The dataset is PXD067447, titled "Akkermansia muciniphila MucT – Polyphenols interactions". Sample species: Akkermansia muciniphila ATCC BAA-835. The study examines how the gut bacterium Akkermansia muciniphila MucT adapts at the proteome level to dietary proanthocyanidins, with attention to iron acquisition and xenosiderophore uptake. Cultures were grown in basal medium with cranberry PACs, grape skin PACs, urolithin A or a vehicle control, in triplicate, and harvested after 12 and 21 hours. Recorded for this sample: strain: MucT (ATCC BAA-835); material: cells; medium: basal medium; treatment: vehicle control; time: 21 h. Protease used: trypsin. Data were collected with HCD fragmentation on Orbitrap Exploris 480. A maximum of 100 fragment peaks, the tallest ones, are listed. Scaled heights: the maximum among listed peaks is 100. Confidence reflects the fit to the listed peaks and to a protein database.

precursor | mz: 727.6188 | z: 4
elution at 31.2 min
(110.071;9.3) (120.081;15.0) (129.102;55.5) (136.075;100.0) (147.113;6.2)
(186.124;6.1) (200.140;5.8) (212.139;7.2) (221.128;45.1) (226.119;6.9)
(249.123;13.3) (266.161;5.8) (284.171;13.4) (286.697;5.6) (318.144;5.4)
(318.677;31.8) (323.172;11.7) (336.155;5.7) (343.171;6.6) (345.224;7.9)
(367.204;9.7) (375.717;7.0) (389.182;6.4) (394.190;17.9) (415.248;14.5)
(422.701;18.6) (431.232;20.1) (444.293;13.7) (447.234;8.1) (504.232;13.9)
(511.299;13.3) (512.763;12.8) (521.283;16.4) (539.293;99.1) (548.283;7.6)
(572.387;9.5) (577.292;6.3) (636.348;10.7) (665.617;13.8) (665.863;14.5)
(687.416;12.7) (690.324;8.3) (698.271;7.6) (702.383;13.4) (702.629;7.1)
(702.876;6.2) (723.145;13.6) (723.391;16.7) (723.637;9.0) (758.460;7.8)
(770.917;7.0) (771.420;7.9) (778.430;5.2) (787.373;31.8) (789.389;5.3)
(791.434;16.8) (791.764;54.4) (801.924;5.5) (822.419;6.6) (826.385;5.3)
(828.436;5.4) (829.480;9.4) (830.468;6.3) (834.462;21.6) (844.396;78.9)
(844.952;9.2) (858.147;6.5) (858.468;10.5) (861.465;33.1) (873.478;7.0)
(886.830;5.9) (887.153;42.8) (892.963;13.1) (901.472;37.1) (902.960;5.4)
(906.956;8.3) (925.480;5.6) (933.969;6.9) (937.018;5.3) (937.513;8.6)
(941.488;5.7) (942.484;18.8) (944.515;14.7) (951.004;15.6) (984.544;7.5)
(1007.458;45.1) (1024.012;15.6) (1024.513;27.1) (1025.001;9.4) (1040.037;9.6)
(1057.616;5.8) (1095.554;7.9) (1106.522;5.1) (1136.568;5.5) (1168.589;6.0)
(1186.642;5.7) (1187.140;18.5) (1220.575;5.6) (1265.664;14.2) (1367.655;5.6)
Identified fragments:
- Imm-H, 110.071
- Imm-F, 120.081
- y1-H2O+, 129.102
- Imm-Y, 136.075
- y1+, 147.113
- internal PQ, 226.119
- y2-H2O+, 266.161
- y2+, 284.171
- internal YGP, 318.144
- b6++, 318.677
- internal PPQ, 323.172
- b3+, 343.171
- b7++, 367.204
- internal PQY, 389.182
- y6++, 394.190
- y7++, 422.701
- b8++, 431.232
- y3+, 447.234
- y8++, 504.232
- a5+, 511.299
- b9++, 512.763
- b5-H2O+, 521.283
- b5+, 539.293
- b10++, 548.283
- b6+, 636.348
- y5+, 690.324
- b14++, 770.917
- b14++ isotope, 771.420
- y6+, 787.373
- y7-H2O+, 826.385
- y7+, 844.396
- b8+, 861.465
- b16-NH3++, 892.963
- b16++, 901.472
- y15++, 906.956
- y16-NH3++, 933.969
- y16++, 942.484
- b17++, 951.004
- y8+, 1007.458
- y17++, 1024.012
- b9+, 1024.513
- b10+, 1095.554
- y9+, 1106.522
- y19++, 1136.568
- y10+, 1220.575
- b12+, 1265.664
- y11+, 1367.655
Proposed peptide: EGRPVPPQYAGLKFFNVYGPNEYHK
Reliability: almost certain, 99%
PTMs: none | Chemical formula: C137H195N35O36 | Theoretical neutral mass: 2906.4504 Da | Explained intensity: 61% | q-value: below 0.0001 | From protein: ADP-L-glycero-D-manno-heptose-6-epimerase (hldD, B2UQ57) | Position in protein: 160-184 | Precursor neutral mass: 2906.446 Da
Likely interfering peptide: TFSAKPQEVERKWYVIDAADKVLGR, charge 4, m/z 727.39; its peaks: b2+ 249.123, b3+ 336.155, y3+ 345.224, y4+ 444.293, y5+ 572.387, y6+ 687.416, y9+ 944.515